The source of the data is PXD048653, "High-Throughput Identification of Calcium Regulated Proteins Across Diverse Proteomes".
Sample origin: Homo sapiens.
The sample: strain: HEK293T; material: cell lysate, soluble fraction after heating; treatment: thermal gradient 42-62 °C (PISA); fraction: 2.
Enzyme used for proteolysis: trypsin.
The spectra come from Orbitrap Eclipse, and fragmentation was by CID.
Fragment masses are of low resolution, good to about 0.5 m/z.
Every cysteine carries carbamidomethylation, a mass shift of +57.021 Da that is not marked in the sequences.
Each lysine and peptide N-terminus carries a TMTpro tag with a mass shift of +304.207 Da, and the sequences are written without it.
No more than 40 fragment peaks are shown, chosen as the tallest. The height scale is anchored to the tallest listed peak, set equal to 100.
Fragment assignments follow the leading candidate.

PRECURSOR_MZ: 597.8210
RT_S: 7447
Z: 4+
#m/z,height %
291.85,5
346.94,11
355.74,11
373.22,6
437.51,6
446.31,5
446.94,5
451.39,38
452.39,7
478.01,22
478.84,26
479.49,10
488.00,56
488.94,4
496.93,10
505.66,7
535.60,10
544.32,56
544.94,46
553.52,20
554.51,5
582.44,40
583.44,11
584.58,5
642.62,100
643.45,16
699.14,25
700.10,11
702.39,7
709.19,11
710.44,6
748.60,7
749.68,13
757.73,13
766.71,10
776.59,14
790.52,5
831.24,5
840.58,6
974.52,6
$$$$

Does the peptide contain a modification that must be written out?
Modifications to report: none.

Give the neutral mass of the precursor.
Taking the proton mass 1.00728 off the m/z and then multiplying by 4 gives 2387.255 Da.

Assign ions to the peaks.
y2++ = 291.85 | y3++ = 355.74 | y1+ = 451.39 | y1+ iso1 = 452.39 | y5++ = 478.01 | b6++ = 496.93 | y6++ = 535.60 | b7-H2O++ = 544.32 | b7++ = 553.52 | y2+ = 582.44 | y2+ iso1 = 583.44 | y8++ = 642.62 | y9++ = 699.14 | y3+ = 710.44 | y10++ = 749.68 | b11++ = 766.71 | b4+ = 790.52 | b6-H2O+ = 974.52

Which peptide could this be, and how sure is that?
VQEETTLVDDPFQMK
Conf.: 0.99

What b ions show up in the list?
b4, b6, b7 and b11.

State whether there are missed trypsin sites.
Zero.

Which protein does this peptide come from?
Splicing factor C9orf78 (C9orf78, Q9NZ63), residues 58 to 72.

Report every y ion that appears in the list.
y1, y2, y3, y5, y6, y8, y9 and y10.